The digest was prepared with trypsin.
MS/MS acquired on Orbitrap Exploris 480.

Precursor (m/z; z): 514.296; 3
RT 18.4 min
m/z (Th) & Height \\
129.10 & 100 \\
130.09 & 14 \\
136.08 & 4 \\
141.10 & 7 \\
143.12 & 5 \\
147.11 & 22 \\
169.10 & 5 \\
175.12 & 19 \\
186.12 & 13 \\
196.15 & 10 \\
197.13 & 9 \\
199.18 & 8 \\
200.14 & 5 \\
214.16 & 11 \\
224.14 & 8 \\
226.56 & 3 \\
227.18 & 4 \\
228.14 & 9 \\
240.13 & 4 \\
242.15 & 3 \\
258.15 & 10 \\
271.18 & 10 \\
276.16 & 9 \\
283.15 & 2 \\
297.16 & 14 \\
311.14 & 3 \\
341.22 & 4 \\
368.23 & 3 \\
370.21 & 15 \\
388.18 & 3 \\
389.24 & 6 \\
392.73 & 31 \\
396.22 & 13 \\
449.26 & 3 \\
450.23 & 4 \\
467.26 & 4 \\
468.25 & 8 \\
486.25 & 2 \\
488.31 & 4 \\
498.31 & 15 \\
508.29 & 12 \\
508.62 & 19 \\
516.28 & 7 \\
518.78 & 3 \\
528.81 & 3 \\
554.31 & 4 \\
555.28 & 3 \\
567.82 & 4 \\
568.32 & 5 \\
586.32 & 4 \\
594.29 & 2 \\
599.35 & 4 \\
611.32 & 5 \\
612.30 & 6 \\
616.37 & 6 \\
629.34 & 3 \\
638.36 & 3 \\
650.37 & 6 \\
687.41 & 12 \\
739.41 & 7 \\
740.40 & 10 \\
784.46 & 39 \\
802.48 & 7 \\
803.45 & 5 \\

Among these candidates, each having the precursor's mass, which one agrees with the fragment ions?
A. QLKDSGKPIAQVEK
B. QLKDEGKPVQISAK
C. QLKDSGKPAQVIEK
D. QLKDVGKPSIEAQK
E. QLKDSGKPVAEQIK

Chosen: C (QLKDSGKPAQVIEK). The counts of b and y ions that match are 9 for A, 5 for B, 12 for C, 5 for D and 8 for E.

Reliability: confident
Peak identities:
  129.10 y1-H2O
  130.09 y1-NH3
  141.10 int. PA-CO
  147.11 y1
  169.10 int. PA
  186.12 int. GK
  200.14 int. QV-CO
  214.16 a2
  224.14 b2-H2O
  228.14 int. QV
  242.15 b2
  258.15 y2-H2O
  276.16 y2
  297.16 int. PAQ
  341.22 int. QVI
  370.21 b7-H2O++
  388.18 int. KDSG
  389.24 y3
  392.73 y7++
  396.22 int. PAQV
  467.26 b4-H2O
  468.25 b4-NH3
  488.31 y4
  508.29 precursor-H2O+++
  508.62 precursor-NH3+++
  518.78 b10-NH3++
  528.81 y10++
  555.28 b5-NH3
  567.82 b11-H2O++
  568.32 b11-NH3++
  586.32 y11++
  599.35 y5-NH3
  611.32 b6-H2O
  612.30 b6-NH3
  616.37 y5
  638.36 int. PAQVIE
  650.37 y12++
  687.41 y6
  739.41 b7-H2O
  740.40 b7-NH3
  784.46 y7